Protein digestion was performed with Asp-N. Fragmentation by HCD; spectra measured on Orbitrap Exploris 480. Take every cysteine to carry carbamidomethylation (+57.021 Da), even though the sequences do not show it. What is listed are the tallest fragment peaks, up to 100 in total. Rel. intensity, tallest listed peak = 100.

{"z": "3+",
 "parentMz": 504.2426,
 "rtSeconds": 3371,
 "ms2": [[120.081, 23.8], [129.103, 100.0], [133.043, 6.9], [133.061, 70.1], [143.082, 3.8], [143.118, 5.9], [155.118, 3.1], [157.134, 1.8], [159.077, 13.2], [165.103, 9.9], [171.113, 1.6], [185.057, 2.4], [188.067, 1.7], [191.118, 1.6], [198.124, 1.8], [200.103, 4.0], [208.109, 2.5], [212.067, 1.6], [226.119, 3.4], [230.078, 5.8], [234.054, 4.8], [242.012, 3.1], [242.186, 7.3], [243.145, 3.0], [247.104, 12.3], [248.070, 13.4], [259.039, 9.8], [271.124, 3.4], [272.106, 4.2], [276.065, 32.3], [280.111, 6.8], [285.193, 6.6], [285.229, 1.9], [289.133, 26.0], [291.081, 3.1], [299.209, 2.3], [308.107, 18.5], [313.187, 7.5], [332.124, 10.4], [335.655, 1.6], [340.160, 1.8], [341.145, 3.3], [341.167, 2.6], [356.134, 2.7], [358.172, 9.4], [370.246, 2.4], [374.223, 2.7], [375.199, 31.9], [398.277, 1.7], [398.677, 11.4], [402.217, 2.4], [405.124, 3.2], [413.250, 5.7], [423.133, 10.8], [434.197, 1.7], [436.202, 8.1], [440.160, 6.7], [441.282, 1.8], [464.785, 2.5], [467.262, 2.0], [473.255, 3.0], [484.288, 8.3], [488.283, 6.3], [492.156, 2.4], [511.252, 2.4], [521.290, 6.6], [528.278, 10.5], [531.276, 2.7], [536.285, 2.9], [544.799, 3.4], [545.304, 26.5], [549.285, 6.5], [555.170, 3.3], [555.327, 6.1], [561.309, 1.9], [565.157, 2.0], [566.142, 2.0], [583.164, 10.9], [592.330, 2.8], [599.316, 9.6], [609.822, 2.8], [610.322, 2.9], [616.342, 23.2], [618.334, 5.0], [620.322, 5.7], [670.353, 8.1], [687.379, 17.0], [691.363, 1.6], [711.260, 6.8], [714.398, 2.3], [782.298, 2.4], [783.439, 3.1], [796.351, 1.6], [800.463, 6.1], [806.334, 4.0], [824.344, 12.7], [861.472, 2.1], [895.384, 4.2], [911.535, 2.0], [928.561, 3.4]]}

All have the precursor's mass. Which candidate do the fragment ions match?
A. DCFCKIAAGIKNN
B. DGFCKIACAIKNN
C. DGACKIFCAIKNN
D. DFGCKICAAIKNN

A. Matches (b and y ions) = 19 for A, 4 for B, 4 for C and 4 for D.

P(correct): 0.99
Peak identities: 120.081 (imm. F) | 133.043 (imm. C(cam)) | 133.061 (y1) | 143.082 (internal AA) | 143.118 (internal GI-CO) | 171.113 (internal GI) | 200.103 (internal AAG) | 230.078 (y2-NH3) | 242.186 (internal KI) | 243.145 (internal KN) | 247.104 (y2) | 248.070 (a2) | 276.065 (b2) | 280.111 (internal CF-CO) | 289.133 (internal CK) | 299.209 (internal GIK) | 308.107 (internal CF) | 313.187 (internal IAAG) | 356.134 (b5++) | 358.172 (y3-NH3) | 370.246 (internal AGIK) | 375.199 (y3) | 402.217 (internal CKI) | 405.124 (b3-H2O) | 413.250 (internal GIKN) | 423.133 (b3) | 436.202 (internal FCK) | 464.785 (y9++) | 473.255 (internal CKIA) | 488.283 (y4) | 528.278 (y5-NH3) | 536.285 (y10-NH3++) | 544.799 (y10++) | 545.304 (y5) | 549.285 (internal FCKI) | 555.170 (a4) | 565.157 (b4-H2O) | 583.164 (b4) | 599.316 (y6-NH3) | 609.822 (y11-NH3++) | 610.322 (y11-NH3++ M+1) | 616.342 (y6) | 618.334 (y11++) | 670.353 (y7-NH3) | 687.379 (y7) | 711.260 (b5) | 783.439 (y8-NH3) | 796.351 (a6) | 800.463 (y8) | 806.334 (b6-H2O) | 824.344 (b6) | 895.384 (b7) | 911.535 (y9-NH3) | 928.561 (y9)